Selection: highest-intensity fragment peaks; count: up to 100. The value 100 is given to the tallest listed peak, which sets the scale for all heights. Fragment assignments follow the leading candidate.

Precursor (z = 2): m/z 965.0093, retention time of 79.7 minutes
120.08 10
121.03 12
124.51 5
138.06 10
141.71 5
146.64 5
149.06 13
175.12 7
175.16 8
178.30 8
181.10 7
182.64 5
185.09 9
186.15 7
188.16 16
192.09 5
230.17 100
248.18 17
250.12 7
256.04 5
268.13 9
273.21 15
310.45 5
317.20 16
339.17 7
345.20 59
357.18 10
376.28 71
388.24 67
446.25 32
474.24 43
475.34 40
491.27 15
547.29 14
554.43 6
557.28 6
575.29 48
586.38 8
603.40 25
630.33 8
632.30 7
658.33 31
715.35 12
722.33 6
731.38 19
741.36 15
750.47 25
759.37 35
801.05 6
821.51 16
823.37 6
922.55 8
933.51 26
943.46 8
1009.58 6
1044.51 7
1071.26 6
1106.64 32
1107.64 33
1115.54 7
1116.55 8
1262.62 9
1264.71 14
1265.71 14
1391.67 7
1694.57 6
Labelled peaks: y_1 at 376.28, y_2 at 475.34, y_3 at 603.40, y_4 at 750.47, y_5 at 821.51, y_6 at 922.55, y_7 at 1009.58, y_8 at 1106.64, b_1 at 345.20, b_2 at 474.24, b_3 at 575.29, b_4 at 722.33, b_5 at 823.37, y_3-17 at 586.38, b_3-18 at 557.28, b_4-64 at 658.33, b_5-64 at 759.37, b_7-64 at 943.46, b_8-64 at 1044.51, b_9-64 at 1115.54, b_10-64 at 1262.62, a_1 at 317.20, a_2 at 446.25, a_3 at 547.29, PS internal at 185.09, PSTA internal at 357.18, PSTAFQ internal at 632.30, F immonium at 120.08, intact tag at 230.17, y_8 iso1 at 1107.64, b_9-64 iso1 at 1116.55
Suggested sequence: [TMT6plex]-DETM[Oxidation]TPSTAFQVK[TMT6plex], firm
Theoretical neutral mass: 1927.9967 Da; Mass error: +3.8 ppm; Backbone bonds with an ion: 12 of 12; Protein: Contactin-1 (Cntn1, P12960); Taxon: Mus musculus; Measured neutral mass: 1928.004 Da; Residues the ladder does not order: none

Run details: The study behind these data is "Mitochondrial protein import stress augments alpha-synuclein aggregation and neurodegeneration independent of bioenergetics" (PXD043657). Organism: Mus musculus. Mouse model of Parkinson disease expressing A53T alpha-synuclein was compared with the same model carrying a mild mitochondrial protein import clogger (Ant1 mutant). Detergent-insoluble fractions of spinal cord were analysed by TMT proteomics to find co-aggregating mitochondrial proteins. Cleaved with trypsin. The measurements were made on Orbitrap Fusion Lumos.